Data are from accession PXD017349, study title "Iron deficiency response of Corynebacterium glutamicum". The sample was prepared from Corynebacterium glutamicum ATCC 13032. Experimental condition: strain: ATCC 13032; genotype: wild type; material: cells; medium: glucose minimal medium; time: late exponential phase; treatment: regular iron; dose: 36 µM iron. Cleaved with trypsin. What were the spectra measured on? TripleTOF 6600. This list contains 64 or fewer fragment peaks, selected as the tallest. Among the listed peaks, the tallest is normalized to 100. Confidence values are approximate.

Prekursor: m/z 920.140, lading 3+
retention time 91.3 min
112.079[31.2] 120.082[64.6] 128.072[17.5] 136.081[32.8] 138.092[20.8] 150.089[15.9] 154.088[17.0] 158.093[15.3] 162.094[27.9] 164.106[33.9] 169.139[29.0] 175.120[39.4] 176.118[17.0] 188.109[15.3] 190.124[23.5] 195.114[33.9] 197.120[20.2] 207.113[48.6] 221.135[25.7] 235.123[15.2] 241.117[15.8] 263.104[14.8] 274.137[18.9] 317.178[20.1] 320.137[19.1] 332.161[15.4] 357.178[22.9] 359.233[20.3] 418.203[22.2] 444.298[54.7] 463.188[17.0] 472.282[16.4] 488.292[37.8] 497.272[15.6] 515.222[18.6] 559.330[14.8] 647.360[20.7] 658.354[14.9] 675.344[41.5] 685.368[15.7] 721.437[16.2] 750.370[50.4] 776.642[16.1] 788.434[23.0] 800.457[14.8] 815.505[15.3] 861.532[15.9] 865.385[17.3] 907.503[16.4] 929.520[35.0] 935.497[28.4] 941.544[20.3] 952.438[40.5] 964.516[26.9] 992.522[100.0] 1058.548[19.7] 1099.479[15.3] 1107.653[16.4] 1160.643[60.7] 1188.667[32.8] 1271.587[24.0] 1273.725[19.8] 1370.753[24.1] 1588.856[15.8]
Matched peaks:
992.522,b8
120.082,imm F
750.370,y6
675.344,b5
952.438,y8
175.120,y1
488.292,y4
935.497,b7
1370.753,b12-18
1271.587,y11
788.434,b6
907.503,a7
158.093,y1-17
Top candidate: IFREEIFGPVLSVATFSDFDEAIR
Confidence: 0.90
Mods: none
Molecular formula: C128H192N30O38
Calculated monoisotopic mass: 2757.4014 Da
Intensity explained: 31%
Backbone bonds with an ion: 9 of 23
Protein match: NAD-dependent aldehyde dehydrogenases (Cgl2796, Q8NLZ0)
Species: Corynebacterium glutamicum